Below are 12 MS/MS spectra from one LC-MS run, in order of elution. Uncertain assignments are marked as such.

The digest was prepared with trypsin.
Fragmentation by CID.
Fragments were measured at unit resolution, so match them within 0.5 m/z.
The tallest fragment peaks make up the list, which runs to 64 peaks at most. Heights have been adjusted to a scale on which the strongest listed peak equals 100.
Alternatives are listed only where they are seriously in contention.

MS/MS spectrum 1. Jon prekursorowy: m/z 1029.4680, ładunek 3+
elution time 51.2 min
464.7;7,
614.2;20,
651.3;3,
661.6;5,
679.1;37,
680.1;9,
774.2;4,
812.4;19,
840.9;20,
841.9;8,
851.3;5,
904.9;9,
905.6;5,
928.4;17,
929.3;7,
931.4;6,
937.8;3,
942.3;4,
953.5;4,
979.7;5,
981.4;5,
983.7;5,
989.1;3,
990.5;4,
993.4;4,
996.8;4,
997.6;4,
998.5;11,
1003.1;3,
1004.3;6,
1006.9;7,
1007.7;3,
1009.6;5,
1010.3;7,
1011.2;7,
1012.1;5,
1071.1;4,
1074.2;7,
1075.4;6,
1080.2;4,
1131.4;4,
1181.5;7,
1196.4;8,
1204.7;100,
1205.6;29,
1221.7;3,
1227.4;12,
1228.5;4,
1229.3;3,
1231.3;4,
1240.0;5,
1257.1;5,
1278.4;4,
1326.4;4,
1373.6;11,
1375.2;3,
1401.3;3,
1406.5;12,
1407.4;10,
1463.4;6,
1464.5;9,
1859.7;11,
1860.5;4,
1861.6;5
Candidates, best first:
* GLP[Oxidation]GPP[Oxidation]GAP[Oxidation]GPQGFQGP[Oxidation]PGEP[Oxidation]GEP[Oxidation]GGSGPMGPR (0.15)
* GLP[Oxidation]GP[Oxidation]PGAP[Oxidation]GPQGFQGPP[Oxidation]GEP[Oxidation]GEP[Oxidation]GGSGPMGPR (0.15)
The fragments leave the site open.
Peak labels, assuming the first:
y6	614.2
y13	1227.4
y17 2+	812.4
y18 2+	840.9
y19 2+	904.9
y25 2+	1204.7
y26 2+	1240.0
y29 2+	1373.6
b8	679.1
b12	1074.2
b13	1131.4
b14	1278.4
b15	1406.5
b16	1463.4
b20	1859.7
b9-H2O	774.2
y10 or b11-H2O	928.4
b8 isotope	680.1
b12 isotope	1075.4
y13 isotope	1228.5
b15 isotope	1407.4
b20 isotope	1860.5

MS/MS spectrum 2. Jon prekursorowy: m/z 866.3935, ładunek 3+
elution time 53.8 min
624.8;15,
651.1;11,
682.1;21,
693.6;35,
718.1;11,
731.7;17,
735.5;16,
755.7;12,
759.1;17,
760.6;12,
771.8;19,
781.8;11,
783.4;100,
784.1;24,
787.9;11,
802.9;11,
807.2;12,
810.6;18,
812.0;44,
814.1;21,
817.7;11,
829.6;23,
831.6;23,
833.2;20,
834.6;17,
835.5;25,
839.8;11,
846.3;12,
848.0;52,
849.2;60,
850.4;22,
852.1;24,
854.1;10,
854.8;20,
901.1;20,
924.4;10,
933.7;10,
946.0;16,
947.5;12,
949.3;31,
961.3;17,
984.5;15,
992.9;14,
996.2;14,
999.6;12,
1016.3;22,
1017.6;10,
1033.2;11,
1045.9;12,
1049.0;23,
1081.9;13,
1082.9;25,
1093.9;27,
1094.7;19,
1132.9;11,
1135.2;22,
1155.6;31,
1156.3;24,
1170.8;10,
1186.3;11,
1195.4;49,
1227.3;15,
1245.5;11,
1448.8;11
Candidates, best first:
* HACVPVDFEEVHVSSNADEEDIR (0.35)
Peak labels:
y8	961.3
y17 2+	996.2
y19 2+	1093.9
y21 2+	1195.4
b21 2+	1155.6

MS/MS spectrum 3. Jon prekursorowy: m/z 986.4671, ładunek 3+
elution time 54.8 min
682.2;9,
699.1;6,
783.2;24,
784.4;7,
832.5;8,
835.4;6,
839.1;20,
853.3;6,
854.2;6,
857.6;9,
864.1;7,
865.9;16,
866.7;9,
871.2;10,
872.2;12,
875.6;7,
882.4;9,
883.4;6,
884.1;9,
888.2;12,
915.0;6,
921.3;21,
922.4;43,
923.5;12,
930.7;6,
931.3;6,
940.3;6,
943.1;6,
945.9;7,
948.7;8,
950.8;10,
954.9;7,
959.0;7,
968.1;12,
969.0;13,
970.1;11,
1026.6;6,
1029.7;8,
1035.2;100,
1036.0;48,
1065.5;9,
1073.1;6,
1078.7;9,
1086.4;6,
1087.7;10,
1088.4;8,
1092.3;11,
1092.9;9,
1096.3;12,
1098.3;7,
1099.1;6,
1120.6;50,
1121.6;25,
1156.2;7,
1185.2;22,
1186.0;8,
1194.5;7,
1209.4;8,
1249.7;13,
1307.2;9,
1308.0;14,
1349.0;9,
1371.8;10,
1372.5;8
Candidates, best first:
* LTEDEEGNPQLQQHQLITVTMSSDSR as its M+1 isotope (0.85)
Molecular formula: C121H198N36O48S
Residues the ladder does not order: L1-T2, P9-Q10, L11-L16, I17-T18, M21-R26
Peak labels:
y6	682.2
y7	783.2
y8	882.4
y10	1096.3
y16 2+	922.4
y18 2+	1035.2
y19 2+	1092.3
y20 2+	1120.6
y21 2+	1185.2
y22 2+	1249.7
y23 2+	1307.2
y24 2+	1371.8
b8	888.2
b19 2+	1087.7
b6-H2O	699.1
b8-NH3	871.2
y11 or b11-NH3	1209.4
y7 isotope	784.4
y8 isotope	883.4

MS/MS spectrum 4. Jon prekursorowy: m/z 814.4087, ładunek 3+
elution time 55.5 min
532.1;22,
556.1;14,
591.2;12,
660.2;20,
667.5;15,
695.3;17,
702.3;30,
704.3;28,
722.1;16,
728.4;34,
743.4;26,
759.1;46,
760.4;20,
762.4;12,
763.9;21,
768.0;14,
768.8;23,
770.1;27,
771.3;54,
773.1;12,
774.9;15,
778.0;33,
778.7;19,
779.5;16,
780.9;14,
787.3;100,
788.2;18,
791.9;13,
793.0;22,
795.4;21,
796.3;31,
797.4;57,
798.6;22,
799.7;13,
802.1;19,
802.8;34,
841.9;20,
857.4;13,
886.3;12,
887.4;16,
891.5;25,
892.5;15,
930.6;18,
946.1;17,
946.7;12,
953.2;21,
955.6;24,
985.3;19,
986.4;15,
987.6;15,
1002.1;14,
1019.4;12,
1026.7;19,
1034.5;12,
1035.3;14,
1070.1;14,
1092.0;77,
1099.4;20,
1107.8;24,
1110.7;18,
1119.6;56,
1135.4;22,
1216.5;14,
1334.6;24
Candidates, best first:
* ILSVEKEDAGTYTFQVQNN[Deamidated]VGK (0.45)
* ILSVEKEDAGTYTFQVQN[Deamidated]NVGK (0.45)
The fragments leave the site open.
Peak labels, assuming the first:
y5	532.1
y6	660.2
y7	759.1
y8	887.4
y9	1034.5
y10	1135.4
y13 2+	728.4
y20 2+	1107.8
b9	985.3
b13 2+	704.3
b14 2+	778.0
b15 2+	841.9
b16 2+	891.5
b17 2+	955.6
b19 2+	1070.1
b20 2+	1119.6
y16 2+ or a8	886.3
b9 isotope	986.4

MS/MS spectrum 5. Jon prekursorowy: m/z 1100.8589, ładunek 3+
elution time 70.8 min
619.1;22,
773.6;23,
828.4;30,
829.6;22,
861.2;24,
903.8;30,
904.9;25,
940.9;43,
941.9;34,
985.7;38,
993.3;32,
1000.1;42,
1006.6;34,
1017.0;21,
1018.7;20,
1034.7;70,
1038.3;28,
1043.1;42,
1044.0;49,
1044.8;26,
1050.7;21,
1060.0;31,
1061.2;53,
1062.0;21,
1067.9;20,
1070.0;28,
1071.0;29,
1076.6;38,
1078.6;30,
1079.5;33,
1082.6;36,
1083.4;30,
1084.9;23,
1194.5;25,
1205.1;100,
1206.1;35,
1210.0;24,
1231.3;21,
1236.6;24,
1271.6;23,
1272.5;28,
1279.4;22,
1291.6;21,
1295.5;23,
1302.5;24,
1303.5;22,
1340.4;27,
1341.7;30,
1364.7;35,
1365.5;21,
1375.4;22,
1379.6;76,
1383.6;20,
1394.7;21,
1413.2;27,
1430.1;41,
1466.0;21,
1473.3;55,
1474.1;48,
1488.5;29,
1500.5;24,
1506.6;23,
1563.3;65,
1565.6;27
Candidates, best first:
* AVLASM[Oxidation]DNENMHTPDIGGQGTTSQAIQDIIR as its M+1 isotope (0.45)
Peak labels:
y7	828.4
y12	1302.5
y19 2+	985.7
y27 2+	1473.3
y30 3+	1076.6
b10	1061.2
b21 2+	1078.6
b24 2+	1236.6
b29 2+	1506.6
b30 2+	1563.3
b20-H2O 2+	1018.7
y9 or b10-H2O	1043.1
b10 isotope	1062.0
y12 isotope	1303.5

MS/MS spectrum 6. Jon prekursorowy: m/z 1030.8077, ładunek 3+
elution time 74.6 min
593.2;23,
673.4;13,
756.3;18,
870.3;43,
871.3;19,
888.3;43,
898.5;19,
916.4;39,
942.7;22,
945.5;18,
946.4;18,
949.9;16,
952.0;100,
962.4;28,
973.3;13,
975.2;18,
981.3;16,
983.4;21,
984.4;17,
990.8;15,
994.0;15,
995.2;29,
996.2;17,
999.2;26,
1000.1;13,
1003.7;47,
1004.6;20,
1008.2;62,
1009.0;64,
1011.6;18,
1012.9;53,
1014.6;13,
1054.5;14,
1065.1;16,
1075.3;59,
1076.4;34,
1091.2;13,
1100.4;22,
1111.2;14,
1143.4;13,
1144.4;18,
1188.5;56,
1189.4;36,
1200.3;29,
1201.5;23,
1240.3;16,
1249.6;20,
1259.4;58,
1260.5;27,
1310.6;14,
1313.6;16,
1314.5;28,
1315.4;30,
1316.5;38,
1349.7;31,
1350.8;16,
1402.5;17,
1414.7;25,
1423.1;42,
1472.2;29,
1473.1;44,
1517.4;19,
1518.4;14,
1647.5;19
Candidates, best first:
* M[Oxidation]KEEEVEALLAGQEDSN[Deamidated]GC[Carbamidomethyl]INYEAFVK (0.80)
* M[Oxidation]KEEEVEALLAGQEDSNGC[Carbamidomethyl]IN[Deamidated]YEAFVK (0.05)
The fragments leave the site open.
Peak labels, assuming the first:
y5	593.2
y6	756.3
y7	870.3
y8	983.4
y9	1143.4
y10	1200.3
y11	1315.4
y12	1402.5
y13	1517.4
y16 2+	916.4
y17 2+	952.0
y18 2+	1008.2
y19 2+	1065.1
y20 2+	1100.4
y26 2+	1472.2
b8	962.4
b9	1075.3
b10	1188.5
b11	1259.4
b12	1316.5
b19 2+	1054.5
b22 2+	1249.6
b23 2+	1314.5
b24 2+	1349.7
b25 2+	1423.1
b26 2+	1473.1
b16 2+ or y15 2+	888.3
y7 isotope	871.3
y8 isotope	984.4
b9 isotope	1076.4
b10 isotope	1189.4
y10 isotope	1201.5
b11 isotope	1260.5
y13 isotope	1518.4

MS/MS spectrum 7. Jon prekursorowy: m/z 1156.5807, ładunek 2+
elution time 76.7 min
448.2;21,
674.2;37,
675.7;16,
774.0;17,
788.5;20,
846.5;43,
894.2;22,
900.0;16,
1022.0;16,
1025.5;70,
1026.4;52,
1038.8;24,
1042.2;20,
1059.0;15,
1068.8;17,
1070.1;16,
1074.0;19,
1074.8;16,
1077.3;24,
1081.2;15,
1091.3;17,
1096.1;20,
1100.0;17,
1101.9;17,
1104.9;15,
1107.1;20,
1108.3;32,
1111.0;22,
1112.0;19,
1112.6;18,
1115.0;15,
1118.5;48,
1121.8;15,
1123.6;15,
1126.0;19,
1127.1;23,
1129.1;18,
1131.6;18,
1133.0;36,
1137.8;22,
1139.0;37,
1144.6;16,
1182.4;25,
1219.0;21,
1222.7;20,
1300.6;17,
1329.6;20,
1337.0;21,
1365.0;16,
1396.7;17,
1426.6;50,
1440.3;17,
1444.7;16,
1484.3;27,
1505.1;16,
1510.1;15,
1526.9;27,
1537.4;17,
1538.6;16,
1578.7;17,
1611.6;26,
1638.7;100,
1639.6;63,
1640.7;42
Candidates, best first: unknown

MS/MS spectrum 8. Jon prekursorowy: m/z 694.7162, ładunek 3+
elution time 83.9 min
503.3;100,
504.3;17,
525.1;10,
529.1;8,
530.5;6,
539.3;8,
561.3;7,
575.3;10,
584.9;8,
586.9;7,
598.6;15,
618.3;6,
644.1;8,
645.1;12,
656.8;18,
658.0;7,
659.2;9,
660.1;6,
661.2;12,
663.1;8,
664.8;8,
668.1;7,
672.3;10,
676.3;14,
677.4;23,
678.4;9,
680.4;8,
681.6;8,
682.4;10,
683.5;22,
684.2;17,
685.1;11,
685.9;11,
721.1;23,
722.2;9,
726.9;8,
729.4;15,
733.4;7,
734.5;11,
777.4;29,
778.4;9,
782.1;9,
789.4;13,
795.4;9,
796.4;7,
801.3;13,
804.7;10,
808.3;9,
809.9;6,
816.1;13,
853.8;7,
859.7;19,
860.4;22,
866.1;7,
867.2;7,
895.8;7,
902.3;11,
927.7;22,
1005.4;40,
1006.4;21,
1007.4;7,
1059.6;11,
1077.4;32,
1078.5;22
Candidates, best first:
* LDGNEIKPPIPIDLVACFK (0.99)
Molecular formula: C96H156N22O27S
Residues the ladder does not order: L1-D2, G3-E5, P8-I10, P11-I12, L14-V15, A16-K19
Peak labels:
y6	680.4
y7	795.4
y9	1005.4
y9 2+	503.3
y12 2+	656.8
y13 2+	721.1
y17 2+	927.7
b5	529.1
b10	1077.4
b10 2+	539.3
b15 2+	808.3
y14 2+ or y7-H2O	777.4
y9 isotope	1006.4
b10 isotope	1078.5

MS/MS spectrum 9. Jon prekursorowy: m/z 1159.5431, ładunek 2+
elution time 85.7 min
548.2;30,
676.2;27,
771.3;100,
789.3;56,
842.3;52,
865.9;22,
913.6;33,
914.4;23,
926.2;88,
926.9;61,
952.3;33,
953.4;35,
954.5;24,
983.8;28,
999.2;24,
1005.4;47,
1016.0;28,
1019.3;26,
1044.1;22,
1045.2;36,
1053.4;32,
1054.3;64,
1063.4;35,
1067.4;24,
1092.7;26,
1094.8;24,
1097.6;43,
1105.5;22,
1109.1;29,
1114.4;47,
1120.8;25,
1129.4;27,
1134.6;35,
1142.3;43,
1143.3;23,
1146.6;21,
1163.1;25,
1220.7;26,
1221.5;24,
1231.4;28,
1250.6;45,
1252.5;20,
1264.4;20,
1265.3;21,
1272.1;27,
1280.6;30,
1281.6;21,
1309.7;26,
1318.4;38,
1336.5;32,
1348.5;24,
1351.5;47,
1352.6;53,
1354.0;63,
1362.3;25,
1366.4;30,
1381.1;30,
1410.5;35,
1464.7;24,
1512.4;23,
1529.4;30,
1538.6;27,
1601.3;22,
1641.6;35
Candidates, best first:
* GFFDPNTEENLTYLQLMER as its M+1 isotope (0.40)
* GFFDPNTEEN[Deamidated]LTYLQLMER (0.35)
* GFFDPN[Deamidated]TEENLTYLQLMER (0.05)
Peak labels, assuming the first:
y4	548.2
y5	676.2
y6	789.3
y7	952.3
y8	1053.4
y10	1280.6
y12	1538.6
y15 2+	926.2
b11	1264.4
b14	1641.6
b9-H2O	1019.3
b12-NH3	1348.5
y10 isotope	1281.6

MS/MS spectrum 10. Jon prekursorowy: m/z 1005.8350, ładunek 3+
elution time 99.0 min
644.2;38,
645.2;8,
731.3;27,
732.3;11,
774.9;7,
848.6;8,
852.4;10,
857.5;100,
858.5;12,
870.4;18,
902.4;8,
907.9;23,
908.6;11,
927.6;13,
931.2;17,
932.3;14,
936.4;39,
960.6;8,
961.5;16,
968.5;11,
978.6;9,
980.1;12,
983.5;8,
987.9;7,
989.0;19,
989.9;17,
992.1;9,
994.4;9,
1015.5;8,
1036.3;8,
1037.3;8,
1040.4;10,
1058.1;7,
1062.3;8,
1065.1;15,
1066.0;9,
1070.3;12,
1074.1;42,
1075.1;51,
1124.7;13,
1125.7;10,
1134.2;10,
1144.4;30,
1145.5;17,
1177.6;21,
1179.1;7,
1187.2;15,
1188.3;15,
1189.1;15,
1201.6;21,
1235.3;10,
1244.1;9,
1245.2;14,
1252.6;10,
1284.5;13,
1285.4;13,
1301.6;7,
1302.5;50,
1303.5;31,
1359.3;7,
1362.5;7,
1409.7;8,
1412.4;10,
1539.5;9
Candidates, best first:
* MGVEAVMALLEGTPDTPACVVSLSGNQAVR (0.90)
Molecular formula: C127H215N35O43S3
Residues the ladder does not order: M1-L9, P14-V21, S22-L23, G25-R30
Peak labels:
y6	644.2
y7	731.3
y9	931.2
y17 2+	857.5
y18 2+	907.9
y19 2+	936.4
b9	902.4
b10	1015.5
b11	1144.4
b13	1302.5
b13-H2O	1284.5
b24-H2O 2+	1177.6
b28-H2O 2+	1362.5
y6 isotope	645.2
y7 isotope	732.3
b11 isotope	1145.5
b13-H2O isotope	1285.4

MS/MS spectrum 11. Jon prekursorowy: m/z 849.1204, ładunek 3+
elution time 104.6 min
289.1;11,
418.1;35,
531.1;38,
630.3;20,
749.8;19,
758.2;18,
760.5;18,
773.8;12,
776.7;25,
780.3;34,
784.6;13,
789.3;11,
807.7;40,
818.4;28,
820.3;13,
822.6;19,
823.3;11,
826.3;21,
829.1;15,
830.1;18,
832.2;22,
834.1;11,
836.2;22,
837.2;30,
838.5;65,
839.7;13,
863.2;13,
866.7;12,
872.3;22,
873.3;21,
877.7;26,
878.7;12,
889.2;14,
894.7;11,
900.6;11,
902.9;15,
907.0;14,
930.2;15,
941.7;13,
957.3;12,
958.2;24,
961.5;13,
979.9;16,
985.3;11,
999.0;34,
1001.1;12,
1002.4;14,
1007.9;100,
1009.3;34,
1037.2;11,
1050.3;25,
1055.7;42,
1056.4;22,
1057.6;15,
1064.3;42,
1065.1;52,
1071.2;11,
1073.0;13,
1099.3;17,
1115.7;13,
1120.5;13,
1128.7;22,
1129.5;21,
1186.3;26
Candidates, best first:
* ELFLKEEISLLEDLNQVIENR as its M+1 isotope (0.45)
* ELFLKEEISLLEDLN[Deamidated]QVIENR (0.40)
The extra dalton could be deamidation or an isotope peak.
Peak labels, assuming the first:
y2	289.1
y3	418.1
y4	531.1
y5	630.3
y6	758.2
y7	872.3
y8	985.3
b6	760.5
b7	889.2
b8	1002.4
b13 2+	780.3
b14 2+	837.2
b16 2+	958.2
b17 2+	1007.9
b18 2+	1064.3
b19 2+	1128.7

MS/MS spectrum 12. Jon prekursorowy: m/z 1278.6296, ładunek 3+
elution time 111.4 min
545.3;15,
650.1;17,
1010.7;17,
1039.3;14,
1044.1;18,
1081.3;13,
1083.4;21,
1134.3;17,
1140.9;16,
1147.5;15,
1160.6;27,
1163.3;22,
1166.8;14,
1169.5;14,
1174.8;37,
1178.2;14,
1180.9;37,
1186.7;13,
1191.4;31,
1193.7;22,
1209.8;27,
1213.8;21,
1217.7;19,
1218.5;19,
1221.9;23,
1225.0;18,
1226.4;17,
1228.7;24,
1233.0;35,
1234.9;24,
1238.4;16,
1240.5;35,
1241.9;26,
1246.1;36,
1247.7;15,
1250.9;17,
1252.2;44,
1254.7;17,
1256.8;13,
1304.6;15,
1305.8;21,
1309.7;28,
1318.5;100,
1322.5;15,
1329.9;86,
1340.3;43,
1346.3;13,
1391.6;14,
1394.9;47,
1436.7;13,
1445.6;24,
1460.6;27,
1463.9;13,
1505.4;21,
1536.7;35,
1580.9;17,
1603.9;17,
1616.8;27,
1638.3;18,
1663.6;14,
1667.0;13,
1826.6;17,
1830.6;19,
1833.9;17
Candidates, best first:
* GLMAIDC[Carbamidomethyl]PYTGIVNYQQVALSFAQDFQEAGGSILR as its M+1 isotope (0.30)
Peak labels:
y5	545.3
y20 2+	1083.4
y28 2+	1536.7
b28 2+	1580.9
y22 2+ or b22 2+	1221.9
b13 or y13	1391.6